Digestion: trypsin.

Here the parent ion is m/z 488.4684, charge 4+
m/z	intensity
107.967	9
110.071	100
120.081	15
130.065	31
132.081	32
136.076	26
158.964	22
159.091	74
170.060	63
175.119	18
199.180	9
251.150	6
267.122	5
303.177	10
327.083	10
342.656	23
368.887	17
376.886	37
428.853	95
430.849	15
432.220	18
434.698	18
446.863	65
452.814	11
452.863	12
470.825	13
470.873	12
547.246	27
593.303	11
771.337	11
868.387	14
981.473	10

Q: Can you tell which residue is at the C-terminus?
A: R, that is, arginine.

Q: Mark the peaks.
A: 110.071 -> imm H; 159.091 -> imm W; 175.119 -> y(1); 303.177 -> y(3); 342.656 -> y(6)++; 432.220 -> y(4); 434.698 -> y(8)++; 547.246 -> y(5); 771.337 -> y(7); 868.387 -> y(8); 981.473 -> y(9)

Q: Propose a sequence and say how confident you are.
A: WSNDGC(+57.02)HILPSHDEGAR
Conf.: confident
Other contenders: -

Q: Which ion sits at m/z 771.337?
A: At m/z 771.337 the ion is y(7), which denotes the last 7 residues (SHDEGAR), charge 1+.

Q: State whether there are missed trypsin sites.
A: No, none.